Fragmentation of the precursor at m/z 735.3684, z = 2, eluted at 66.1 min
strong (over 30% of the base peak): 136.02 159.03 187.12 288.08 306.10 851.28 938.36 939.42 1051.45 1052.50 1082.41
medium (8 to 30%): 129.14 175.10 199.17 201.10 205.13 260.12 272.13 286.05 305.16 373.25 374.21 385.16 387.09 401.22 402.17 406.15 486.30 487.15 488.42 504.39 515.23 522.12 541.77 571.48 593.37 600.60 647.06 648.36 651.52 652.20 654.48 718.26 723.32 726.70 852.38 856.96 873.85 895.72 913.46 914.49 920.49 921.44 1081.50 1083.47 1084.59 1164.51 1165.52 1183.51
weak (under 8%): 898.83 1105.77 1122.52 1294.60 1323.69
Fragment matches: 305.16 [y3 +TGK] | 406.15 [y4 +T] | 851.28 [y8] | 938.36 [y9 +S] | 1051.45 [y10 +L] | 1164.51 [y11 +L] | 205.13 [b2 +FG] | 306.10 [b3 +T] | 1165.52 [b11] | 1323.69 [b13 +TG] | 129.14 [y1-H2O] | 187.12 [b2-H2O] | 288.08 [b3-H2O] | 401.22 [b4-H2O] | 159.03 [imm. W] | 852.38 [y8 isotope] | 939.42 [y9 isotope] | 1052.50 [y10 isotope]
Shortlist:
1. FGTLLSGSWDTTGK 99%
PTMs: none
Matched intensity: 47%
Bond coverage: 8 of 13
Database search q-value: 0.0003
Residues whose order the peaks leave open: F1-G2, G7-D10, T12-G13

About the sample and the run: The biological material was derived from Xenopus laevis. Experimental condition: material: egg extract; extract: biotinylated H3.3 N-terminal tail peptide pull-down, streptavidin beads. The peptides result from digestion with trypsin. Peptides were fragmented with HCD and the spectra were recorded on Orbitrap Fusion. The fragment scans are low resolution (about ±0.5 m/z).